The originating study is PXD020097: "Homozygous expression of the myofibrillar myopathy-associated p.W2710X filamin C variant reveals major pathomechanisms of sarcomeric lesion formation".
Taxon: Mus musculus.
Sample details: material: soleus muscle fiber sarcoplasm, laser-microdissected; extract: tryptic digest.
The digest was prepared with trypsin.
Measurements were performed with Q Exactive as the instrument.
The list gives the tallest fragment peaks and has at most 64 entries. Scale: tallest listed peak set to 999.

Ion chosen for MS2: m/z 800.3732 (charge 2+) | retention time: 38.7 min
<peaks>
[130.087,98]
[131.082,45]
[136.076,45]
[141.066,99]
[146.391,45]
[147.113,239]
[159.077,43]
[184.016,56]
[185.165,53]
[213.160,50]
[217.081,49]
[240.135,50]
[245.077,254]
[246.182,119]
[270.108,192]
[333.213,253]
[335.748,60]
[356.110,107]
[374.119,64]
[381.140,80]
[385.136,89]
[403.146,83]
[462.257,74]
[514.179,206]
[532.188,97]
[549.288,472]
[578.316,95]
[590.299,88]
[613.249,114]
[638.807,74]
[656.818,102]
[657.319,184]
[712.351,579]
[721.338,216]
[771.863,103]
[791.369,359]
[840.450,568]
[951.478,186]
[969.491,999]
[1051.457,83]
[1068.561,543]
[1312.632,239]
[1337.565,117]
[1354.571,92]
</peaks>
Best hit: GTEDEVEKYSESVK (0.99)
Molecular formula: C67H106N16O29 | Calculated mass: 1598.7312 Da | Mass error: +0.4 ppm | Explained intensity: 89% | Protein: Tropomyosin beta chain (Tpm2, P58774) | Protein's organism: Mus musculus | Observed mass: 1598.732 Da | Residues the ladder does not order: none
Labelled peaks:
| m/z | ion |
|---|---|
| 147.11 | y(1) |
| 246.18 | y(2) |
| 333.21 | y(3) |
| 462.26 | y(4) |
| 549.29 | y(5) |
| 712.35 | y(6) |
| 840.45 | y(7) |
| 969.49 | y(8) |
| 1068.56 | y(9) |
| 1312.63 | y(11) |
| 656.82 | y(11)²⁺ |
| 721.34 | y(12)²⁺ |
| 771.86 | y(13)²⁺ |
| 159.08 | b(2) |
| 403.15 | b(4) |
| 532.19 | b(5) |
| 1051.46 | b(9) |
| 1354.57 | b(12) |
| 130.09 | y(1)-NH3 |
| 951.48 | y(8)-H2O |
| 590.30 | y(10)-H2O²⁺ |
| 141.07 | b(2)-H2O |
| 270.11 | b(3)-H2O |
| 385.14 | b(4)-H2O |
| 514.18 | b(5)-H2O |
| 613.25 | b(6)-H2O |
| 131.08 | a(2) |
| 791.37 | prec-H2O²⁺ |
| 217.08 | SE internal |
| 245.08 | ED internal |
| 356.11 | EDE-H2O internal |
| 374.12 | EDE internal |
| 136.08 | imm. Y |